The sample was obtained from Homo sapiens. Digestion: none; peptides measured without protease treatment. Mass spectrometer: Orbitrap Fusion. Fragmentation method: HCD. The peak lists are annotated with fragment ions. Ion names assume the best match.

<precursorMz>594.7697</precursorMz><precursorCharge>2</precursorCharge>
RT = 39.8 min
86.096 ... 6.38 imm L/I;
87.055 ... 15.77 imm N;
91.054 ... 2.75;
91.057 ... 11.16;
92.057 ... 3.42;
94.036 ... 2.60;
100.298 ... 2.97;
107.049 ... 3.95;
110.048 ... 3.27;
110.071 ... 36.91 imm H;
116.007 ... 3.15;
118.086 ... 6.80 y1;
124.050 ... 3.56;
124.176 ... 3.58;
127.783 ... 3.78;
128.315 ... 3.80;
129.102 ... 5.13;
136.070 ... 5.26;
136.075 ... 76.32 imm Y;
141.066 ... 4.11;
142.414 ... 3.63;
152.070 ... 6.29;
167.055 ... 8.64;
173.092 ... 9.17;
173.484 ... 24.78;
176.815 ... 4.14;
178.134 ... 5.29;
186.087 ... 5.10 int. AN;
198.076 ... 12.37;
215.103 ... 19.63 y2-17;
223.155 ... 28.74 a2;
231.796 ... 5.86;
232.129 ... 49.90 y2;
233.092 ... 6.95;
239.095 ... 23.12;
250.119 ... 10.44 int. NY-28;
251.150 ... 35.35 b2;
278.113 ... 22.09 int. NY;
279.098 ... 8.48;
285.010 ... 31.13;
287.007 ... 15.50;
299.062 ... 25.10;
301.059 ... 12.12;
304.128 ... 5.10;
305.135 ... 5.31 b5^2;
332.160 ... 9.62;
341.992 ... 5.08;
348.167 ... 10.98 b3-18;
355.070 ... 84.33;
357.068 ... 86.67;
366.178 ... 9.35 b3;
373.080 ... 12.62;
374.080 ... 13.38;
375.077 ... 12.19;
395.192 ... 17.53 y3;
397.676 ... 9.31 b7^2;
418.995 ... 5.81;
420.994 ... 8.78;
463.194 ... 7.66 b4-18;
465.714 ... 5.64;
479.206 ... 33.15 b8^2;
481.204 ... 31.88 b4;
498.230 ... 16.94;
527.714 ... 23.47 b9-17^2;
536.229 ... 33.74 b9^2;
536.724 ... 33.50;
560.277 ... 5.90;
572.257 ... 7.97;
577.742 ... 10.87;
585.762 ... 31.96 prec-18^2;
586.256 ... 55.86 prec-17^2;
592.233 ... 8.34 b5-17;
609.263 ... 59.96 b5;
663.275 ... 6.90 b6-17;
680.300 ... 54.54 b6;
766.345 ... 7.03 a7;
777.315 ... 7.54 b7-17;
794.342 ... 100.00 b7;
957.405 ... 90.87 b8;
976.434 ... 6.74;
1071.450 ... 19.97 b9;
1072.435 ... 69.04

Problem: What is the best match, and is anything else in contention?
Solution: {"HLDDQANYNV": "very strong, 99%"}

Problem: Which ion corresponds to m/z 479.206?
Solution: The peak at m/z 479.206 comes from b8^2, that is, the first 8 residues (HLDDQANY), charge 2+.

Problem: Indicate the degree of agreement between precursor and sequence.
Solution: The m/z calculates to 594.7676, so the error is +3.5 ppm.

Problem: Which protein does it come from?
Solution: Titin (TTN, Q8WZ42), residues 13629 to 13638.